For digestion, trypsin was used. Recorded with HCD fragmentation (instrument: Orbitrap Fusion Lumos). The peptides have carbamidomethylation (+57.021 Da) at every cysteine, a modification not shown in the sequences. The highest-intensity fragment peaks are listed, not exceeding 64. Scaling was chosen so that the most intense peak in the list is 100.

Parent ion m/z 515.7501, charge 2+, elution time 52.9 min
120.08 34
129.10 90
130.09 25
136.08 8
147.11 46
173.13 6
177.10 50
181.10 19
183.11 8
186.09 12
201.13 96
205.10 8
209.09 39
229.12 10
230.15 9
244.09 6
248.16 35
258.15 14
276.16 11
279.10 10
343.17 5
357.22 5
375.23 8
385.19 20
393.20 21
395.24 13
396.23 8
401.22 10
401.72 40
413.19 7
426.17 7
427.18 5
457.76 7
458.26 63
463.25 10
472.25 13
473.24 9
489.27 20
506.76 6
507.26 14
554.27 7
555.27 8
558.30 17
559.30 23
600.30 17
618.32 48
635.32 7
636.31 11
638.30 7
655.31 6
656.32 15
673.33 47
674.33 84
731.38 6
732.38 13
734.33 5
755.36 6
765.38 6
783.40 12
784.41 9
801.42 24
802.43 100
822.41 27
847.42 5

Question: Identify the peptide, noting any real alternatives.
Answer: [Gln->pyro-Glu]-QPGFENVEK
Certainty: 99%
Other candidates: none

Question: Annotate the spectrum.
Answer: {"y1 +K": 147.11, "y2 +E": 276.16, "y3 +V": 375.23, "y4 +N": 489.27, "y5 +E": 618.32, "y6 +F": 765.38, "y7 +G": 822.41, "b2 +[Gln->pyro-Glu]-QP": 209.09, "b4 +GF": 413.19, "y1-H2O": 129.10, "y1-NH3": 130.09, "y2-H2O": 258.15, "y3-H2O": 357.22, "y5-H2O": 600.30, "a2": 181.10, "a4": 385.19, "internal ENV": 343.17, "immonium F": 120.08}

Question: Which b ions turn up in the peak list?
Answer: b2 and b4.

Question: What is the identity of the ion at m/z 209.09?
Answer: m/z 209.09 corresponds to b2, i.e. the first 2 residues (QP), charge 1+.

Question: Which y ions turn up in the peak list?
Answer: y1, y2, y3, y4, y5, y6 and y7.